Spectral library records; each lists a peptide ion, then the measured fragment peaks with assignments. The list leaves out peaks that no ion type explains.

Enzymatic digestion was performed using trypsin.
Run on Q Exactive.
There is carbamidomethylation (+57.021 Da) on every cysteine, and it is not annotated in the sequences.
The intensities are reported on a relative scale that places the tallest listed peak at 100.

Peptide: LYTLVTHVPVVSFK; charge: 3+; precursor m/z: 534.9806
{120.081, 29} immonium F
{129.102, 15} y1-18
{130.086, 12} y1-17
{136.076, 100} immonium Y
{147.113, 18} y1
{169.134, 8} int(VP-28)
{187.144, 28} int(TL-28)
{197.129, 9} int(VP)
{201.123, 4} int(VT)
{209.140, 6} int(HV-28)
{215.139, 22} int(TL)
{237.135, 7} int(HV)
{239.114, 11} int(TH)
{249.160, 50} a2
{277.155, 10} b2
{294.181, 8} y2
{296.197, 7} int(VPV)
{314.207, 4} int(TLV)
{338.182, 16} int(VTH)
{360.191, 8} b3-18
{381.213, 15} y3
{383.229, 5} int(PVVS)
{437.252, 4} int(VTHV)
{480.282, 6} y4
{676.403, 45} y6
{775.471, 12} y7
{912.530, 6} y8
{1013.579, 8} y9
Confidence: very strong

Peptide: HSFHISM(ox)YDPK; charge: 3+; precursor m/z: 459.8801
{110.072, 90} immonium H
{120.081, 17} immonium F
{129.103, 82} y1-18
{130.087, 36} y1-17
{136.076, 57} immonium Y
{147.113, 55} y1
{225.099, 10} b2
{226.155, 14} y2-18
{244.166, 100} y2
{372.167, 9} b3
{509.226, 15} b4
Confidence: very strong